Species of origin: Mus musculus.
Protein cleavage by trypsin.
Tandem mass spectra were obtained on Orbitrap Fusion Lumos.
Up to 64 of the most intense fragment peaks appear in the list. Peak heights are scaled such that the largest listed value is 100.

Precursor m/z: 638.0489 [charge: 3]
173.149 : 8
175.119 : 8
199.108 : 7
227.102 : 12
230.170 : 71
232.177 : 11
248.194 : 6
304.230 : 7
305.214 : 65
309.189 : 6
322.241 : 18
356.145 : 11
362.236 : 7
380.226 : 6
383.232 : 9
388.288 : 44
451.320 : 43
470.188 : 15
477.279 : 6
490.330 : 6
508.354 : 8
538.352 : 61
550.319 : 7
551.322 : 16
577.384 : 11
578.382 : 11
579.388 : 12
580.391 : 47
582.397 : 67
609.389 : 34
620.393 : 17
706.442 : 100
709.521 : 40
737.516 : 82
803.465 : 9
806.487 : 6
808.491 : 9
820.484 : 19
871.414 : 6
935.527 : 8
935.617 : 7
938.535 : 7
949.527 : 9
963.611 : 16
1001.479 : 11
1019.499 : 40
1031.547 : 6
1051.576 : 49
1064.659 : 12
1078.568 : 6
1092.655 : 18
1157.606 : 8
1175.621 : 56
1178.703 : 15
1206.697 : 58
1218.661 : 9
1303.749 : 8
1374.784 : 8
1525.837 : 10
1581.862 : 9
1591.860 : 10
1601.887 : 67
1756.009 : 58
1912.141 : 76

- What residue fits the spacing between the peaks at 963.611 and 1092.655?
  The two peaks differ by 129.044; this matches glutamate (E), residue mass 129.043.

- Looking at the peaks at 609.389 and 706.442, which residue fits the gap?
  The residue matching the gap of 97.053 is proline (P), residue mass 97.053.

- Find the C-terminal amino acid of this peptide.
  That is lysine (K).

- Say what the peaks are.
  451.320 y1+ +K[+304.2071], 538.352 y2+ +S, 609.389 y3+ +A, 706.442 y4+ +P, 820.484 y5+ +N, 949.527 y6+ +E, 1078.568 y7+ +E, 1175.621 y8+ +P, 737.516 b1+ +[+304.2071]-K[+304.2071], 963.611 b3+ +PE, 1092.655 b4+ +E, 1206.697 b5+ +N, 1303.749 b6+ +P, 1374.784 b7+ +A, 803.465 y5-NH3+, 1157.606 y8-H2O+, 709.521 a1+, 935.617 a3+, 1064.659 a4+, 1178.703 a5+, 1912.141 parent+, 356.145 internal PEE, 470.188 internal PEEN, 305.214 whole tag

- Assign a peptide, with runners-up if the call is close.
  [+304.2071]-K[+304.2071]PEENPASK[+304.2071]
Confidence: 0.99

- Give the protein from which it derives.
  Eukaryotic translation initiation factor 4B (Eif4b, Q8BGD9), residues 578 to 586.